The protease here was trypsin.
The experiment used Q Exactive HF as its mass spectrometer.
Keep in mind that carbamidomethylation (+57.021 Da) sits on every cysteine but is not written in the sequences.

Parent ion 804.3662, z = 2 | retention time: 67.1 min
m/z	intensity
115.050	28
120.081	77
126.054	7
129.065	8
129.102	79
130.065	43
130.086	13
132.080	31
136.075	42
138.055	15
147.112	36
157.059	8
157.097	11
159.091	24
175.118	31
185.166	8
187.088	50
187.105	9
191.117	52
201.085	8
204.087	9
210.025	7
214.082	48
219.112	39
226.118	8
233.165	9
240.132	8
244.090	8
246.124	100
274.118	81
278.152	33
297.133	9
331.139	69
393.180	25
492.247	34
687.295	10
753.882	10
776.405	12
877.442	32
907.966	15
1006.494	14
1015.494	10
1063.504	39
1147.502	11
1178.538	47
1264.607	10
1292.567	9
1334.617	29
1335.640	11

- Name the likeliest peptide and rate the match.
  SWGVDGETGNIVDMK, 90%

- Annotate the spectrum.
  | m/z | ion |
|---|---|
| 129.102 | y1-H2O |
| 130.086 | y1-NH3 |
| 147.112 | y1 |
| 157.097 | int. GV |
| 159.091 | immonium W |
| 246.124 | a2 |
| 274.118 | b2 |
| 278.152 | y2 |
| 331.139 | b3 |
| 393.180 | y3 |
| 492.247 | y4 |
| 776.405 | y7 |
| 877.442 | y8 |
| 1006.494 | y9 |
| 1063.504 | y10 |
| 1178.538 | y11 |
| 1334.617 | y13 |

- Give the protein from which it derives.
  T-complex protein 1 subunit gamma (DPMN_107594, A0A9D4K767), residues 477 to 491 (shared; other genes: 1).

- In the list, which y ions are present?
  y1, y2, y3, y4, y7, y8, y9, y10, y11 and y13.

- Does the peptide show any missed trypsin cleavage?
  The peptide contains none.